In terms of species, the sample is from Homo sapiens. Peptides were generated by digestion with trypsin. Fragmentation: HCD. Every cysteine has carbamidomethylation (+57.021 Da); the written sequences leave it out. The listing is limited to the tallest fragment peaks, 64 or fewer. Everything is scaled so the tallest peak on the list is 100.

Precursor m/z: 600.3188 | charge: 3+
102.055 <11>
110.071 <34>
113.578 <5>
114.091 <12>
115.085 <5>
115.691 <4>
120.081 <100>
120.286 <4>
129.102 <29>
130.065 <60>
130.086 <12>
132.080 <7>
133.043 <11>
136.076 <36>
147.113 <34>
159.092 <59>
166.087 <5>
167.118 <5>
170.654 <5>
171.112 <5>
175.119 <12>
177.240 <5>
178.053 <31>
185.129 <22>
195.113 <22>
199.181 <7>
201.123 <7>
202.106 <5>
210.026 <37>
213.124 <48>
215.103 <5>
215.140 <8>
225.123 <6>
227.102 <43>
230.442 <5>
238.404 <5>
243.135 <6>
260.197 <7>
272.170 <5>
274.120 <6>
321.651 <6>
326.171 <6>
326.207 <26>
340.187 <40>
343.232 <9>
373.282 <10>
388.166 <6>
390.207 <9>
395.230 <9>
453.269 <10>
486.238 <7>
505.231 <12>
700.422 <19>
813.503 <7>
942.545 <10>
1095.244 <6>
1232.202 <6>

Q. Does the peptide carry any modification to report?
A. Yes. To be listed: acetylation on the N-terminus.

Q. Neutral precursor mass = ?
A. Neutral mass = 3 × (m/z − 1.00728) = 1797.935 Da.

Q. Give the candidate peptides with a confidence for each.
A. [Acetyl]-VALCNWAELTPELLK
Estimated confidence: secure, 99%

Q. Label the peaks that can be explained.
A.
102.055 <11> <immonium E>
110.071 <34> <unknown>
113.578 <5> <unknown>
114.091 <12> <a(1)>
115.085 <5> <unknown>
115.691 <4> <unknown>
120.081 <100> <unknown>
120.286 <4> <unknown>
129.102 <29> <y(1)-H2O>
130.065 <60> <unknown>
130.086 <12> <y(1)-NH3>
132.080 <7> <unknown>
133.043 <11> <immonium C(cam)>
136.076 <36> <unknown>
147.113 <34> <y(1)>
159.092 <59> <immonium W>
166.087 <5> <unknown>
167.118 <5> <unknown>
170.654 <5> <unknown>
171.112 <5> <unknown>
175.119 <12> <unknown>
177.240 <5> <unknown>
178.053 <31> <unknown>
185.129 <22> <a(2)>
195.113 <22> <b(2)-H2O>
199.181 <7> <unknown>
201.123 <7> <unknown>
202.106 <5> <unknown>
210.026 <37> <unknown>
213.124 <48> <b(2)>
215.103 <5> <unknown>
215.140 <8> <unknown>
225.123 <6> <unknown>
227.102 <43> <unknown>
230.442 <5> <unknown>
238.404 <5> <unknown>
243.135 <6> <unknown>
260.197 <7> <y(2)>
272.170 <5> <unknown>
274.120 <6> <unknown>
321.651 <6> <unknown>
326.171 <6> <unknown>
326.207 <26> <b(3)>
340.187 <40> <internal PEL>
343.232 <9> <unknown>
373.282 <10> <y(3)>
388.166 <6> <internal LCN>
390.207 <9> <unknown>
395.230 <9> <unknown>
453.269 <10> <internal PELL>
486.238 <7> <b(4)>
505.231 <12> <unknown>
700.422 <19> <y(6)>
813.503 <7> <y(7)>
942.545 <10> <y(8)>
1095.244 <6> <unknown>
1232.202 <6> <unknown>